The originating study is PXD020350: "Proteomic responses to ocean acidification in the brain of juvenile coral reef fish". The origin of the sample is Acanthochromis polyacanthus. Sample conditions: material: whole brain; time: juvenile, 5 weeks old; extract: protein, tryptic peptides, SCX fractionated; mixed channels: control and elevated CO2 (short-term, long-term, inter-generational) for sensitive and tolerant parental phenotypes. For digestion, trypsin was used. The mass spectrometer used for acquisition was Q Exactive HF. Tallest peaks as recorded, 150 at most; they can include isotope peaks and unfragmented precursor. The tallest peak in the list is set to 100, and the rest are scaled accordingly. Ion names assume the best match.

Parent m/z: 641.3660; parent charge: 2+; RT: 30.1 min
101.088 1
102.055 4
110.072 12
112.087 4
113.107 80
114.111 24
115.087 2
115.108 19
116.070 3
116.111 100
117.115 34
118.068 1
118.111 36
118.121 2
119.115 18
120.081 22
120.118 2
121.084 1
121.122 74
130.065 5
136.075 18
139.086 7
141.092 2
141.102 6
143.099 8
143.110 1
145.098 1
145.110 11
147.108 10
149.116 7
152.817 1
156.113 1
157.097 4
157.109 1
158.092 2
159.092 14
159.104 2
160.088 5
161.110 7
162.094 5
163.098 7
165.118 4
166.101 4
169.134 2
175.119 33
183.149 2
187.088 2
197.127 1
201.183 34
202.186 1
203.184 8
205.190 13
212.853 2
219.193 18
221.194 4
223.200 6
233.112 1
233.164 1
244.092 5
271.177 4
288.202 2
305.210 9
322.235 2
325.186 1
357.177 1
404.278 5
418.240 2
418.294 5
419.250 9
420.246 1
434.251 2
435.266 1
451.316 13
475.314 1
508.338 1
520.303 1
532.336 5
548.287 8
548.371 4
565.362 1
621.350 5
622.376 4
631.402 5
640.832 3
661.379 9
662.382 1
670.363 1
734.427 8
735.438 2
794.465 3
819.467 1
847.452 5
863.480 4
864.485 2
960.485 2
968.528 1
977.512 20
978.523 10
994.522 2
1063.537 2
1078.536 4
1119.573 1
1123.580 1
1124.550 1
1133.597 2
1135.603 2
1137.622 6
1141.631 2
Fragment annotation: 175.119: y1; 288.202: y2; 435.266: y3; 621.350: y4; 734.427: y5; 863.480: y6; 419.250: b1; 548.287: b2; 661.379: b3; 847.452: b4; 994.522: b5; 157.109: y1-H2O; 158.092: y1-NH3; 271.177: y2-NH3; 418.240: y3-NH3; 977.512: b5-NH3; 520.303: a2; 819.467: a4; 102.055: imm(E); 112.087: imm(R-NH3); 159.092: imm(W); 305.210: whole tag; 113.107: reporter ion; 114.111: reporter ion; 115.108: reporter ion; 116.111: reporter ion; 117.115: reporter ion; 118.111: reporter ion; 118.121: reporter ion; 119.115: reporter ion; 120.118: reporter ion; 121.122: reporter ion; 662.382: b3 M+1; 864.485: y6 M+1; 978.523: b5-NH3 M+1
Shortlist:
- [+304.2054]-NEIWFIR (prob. 0.99)
PTMs: an iTRAQ 8-plex tag on the N-terminus | Calculated mass: 1280.7184 Da | Error: -0.8 ppm | Intensity explained: 61% | Bonds covered: 6 of 6 | From protein: Heme-binding protein soul4 (A0A3Q1FAW2) | Position in protein: 263-269 | Taxon: Acanthochromis polyacanthus | Precursor neutral mass: 1280.717 Da | Order taken from the database: none